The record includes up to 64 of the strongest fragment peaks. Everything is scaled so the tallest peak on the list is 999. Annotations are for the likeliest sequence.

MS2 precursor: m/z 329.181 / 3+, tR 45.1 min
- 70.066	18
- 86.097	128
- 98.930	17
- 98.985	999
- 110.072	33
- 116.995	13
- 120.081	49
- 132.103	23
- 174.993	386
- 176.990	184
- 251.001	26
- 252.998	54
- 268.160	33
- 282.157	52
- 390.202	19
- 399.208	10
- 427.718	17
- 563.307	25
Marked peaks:
  132.103 y1
  563.307 b5
  282.157 b5 2+
  399.208 b7 2+
  427.718 b8 2+
  390.202 b7-H2O 2+
  70.066 P immonium
  86.097 L/I immonium
  110.072 H immonium
  120.081 F immonium
Proposed sequence: RATPHFSGL
Posterior probability: 90%
Formula: C44H68N14O12 | Monoisotopic mass: 984.5141 Da | Explained intensity: 18% | Taxon: Homo sapiens

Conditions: The sample was taken from Homo sapiens. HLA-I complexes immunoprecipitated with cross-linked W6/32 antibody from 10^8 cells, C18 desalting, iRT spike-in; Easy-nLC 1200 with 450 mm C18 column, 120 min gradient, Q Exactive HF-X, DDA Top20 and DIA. There was no protease digestion in this experiment. Peptide fragmentation: HCD.